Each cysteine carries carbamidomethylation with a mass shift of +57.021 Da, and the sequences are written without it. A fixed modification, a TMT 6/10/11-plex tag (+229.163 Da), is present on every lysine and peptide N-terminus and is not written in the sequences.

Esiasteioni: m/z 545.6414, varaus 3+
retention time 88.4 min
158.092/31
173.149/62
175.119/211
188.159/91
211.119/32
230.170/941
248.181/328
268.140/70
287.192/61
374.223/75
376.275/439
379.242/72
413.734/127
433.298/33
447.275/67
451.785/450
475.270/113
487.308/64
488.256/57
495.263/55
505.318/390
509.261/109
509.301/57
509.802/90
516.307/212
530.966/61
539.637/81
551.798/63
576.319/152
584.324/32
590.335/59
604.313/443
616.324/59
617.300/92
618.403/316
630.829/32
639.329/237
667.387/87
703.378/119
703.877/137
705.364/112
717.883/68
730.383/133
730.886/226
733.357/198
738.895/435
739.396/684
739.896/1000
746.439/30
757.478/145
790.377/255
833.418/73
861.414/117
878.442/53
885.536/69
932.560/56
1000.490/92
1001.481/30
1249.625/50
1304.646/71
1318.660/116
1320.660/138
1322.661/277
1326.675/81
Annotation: {"376.275": "y1 +K", "505.318": "y2 +E", "618.403": "y3 +L", "451.785": "y6²⁺ +GAR", "516.307": "y7²⁺ +E", "287.192": "b1 +G", "374.223": "b2 +S", "475.270": "b3 +T", "604.313": "b4 +E", "733.357": "b5 +E", "790.377": "b6 +G", "861.414": "b7 +A", "509.261": "b8²⁺ +R", "487.308": "y2-H2O", "757.478": "y4-NH3", "379.242": "y4-NH3²⁺", "885.536": "y6-NH3", "1000.490": "b8-NH3", "447.275": "a3", "576.319": "a4", "705.364": "a5", "833.418": "a7", "539.637": "parent-H2O³⁺", "230.170": "intact tag"}
Putative peptide: GSTEEGARLEK
Match probability: 99%
Other contenders: -
Mods: only the fixed ones
Formula: C63[13C]8H121N17[15N]2O24
Precursor error: -1.1 ppm
Bonds covered: 10 of 10
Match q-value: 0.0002
Measured neutral mass: 1633.902 Da
Order not shown by the fragments: none

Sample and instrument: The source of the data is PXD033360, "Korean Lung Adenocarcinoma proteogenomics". Sample origin: Homo sapiens. Conditions of this sample: material: lung tissue; clinical group: never-smoker lung adenocarcinoma without EGFR or ALK alteration; extract: tryptic peptides, high-pH reversed-phase fraction, global proteome; fraction: 1. Enzyme used for proteolysis: trypsin. Acquired on Q Exactive with HCD.